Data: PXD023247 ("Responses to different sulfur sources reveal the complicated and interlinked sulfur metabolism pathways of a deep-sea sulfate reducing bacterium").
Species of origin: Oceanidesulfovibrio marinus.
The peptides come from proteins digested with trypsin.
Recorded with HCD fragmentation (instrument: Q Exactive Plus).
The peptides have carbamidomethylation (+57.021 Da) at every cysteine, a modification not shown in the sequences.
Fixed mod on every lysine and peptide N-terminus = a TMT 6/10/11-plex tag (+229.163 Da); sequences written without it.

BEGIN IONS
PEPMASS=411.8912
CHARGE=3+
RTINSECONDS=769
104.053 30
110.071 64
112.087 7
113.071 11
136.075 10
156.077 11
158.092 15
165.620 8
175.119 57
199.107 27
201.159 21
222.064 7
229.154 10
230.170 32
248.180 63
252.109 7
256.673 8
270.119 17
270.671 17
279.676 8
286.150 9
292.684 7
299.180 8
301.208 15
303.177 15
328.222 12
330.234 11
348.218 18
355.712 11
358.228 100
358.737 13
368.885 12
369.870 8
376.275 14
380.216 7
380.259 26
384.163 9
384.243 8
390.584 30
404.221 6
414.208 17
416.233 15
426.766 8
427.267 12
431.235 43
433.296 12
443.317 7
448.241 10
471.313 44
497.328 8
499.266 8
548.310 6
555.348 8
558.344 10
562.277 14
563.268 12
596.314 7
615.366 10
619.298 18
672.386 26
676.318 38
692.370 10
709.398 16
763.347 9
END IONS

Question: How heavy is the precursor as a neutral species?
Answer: 1232.652 Da, where the mass equals 3 times (m/z − 1.00728).

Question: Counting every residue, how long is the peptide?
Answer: The peptide is 9 residues long.

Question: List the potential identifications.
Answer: QLSGGMQQR [almost certain]

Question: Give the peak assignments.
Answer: 104.053 immonium M; 112.087 immonium R-NH3; 158.092 y1-NH3; 175.119 y1; 230.170 whole tag; 286.150 y2-NH3; 303.177 y2; 330.234 a1; 358.228 b1; 414.208 y3-NH3; 431.235 y3; 443.317 a2; 471.313 b2; 558.344 b3; 562.277 y4; 615.366 b4; 619.298 y5; 672.386 b5; 676.318 y6; 763.347 y7

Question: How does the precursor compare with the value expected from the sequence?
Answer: Since the calculated m/z is 411.8906, the error works out to +1.6 ppm.

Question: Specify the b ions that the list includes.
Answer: b1, b2, b3, b4 and b5.